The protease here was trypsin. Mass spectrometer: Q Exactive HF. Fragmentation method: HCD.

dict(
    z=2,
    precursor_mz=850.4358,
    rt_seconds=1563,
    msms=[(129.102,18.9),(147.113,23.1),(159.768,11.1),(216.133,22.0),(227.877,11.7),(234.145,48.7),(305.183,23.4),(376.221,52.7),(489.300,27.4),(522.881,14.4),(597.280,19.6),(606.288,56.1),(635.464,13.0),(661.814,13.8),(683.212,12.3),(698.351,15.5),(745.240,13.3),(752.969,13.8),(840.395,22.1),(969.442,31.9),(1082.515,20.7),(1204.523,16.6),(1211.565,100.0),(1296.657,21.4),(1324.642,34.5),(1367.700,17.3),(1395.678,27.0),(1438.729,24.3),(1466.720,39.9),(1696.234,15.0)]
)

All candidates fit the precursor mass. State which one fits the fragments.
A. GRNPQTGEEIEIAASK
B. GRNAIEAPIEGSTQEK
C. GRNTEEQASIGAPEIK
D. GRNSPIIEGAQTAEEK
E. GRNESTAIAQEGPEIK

GRNPQTGEEIEIAASK (A). Counting the matched b and y ions gives 14 for A, 2 for B, 1 for C, 1 for D and 1 for E.

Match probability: 0.99
Ions assigned: 1211.565: b(11) | 606.288: b(11)++ | 376.221: y(4) | 234.145: y(2) | 1466.720: b(14) | 1324.642: b(12) | 969.442: b(9) | 489.300: y(5) | 1395.678: b(13) | 1438.729: a(14) | 305.183: y(3) | 147.113: y(1) | 840.395: b(8) | 216.133: y(2)-H2O | 1296.657: a(12) | 1082.515: b(10) | 597.280: b(11)-H2O++ | 129.102: y(1)-H2O | 1367.700: a(13) | 698.351: b(13)++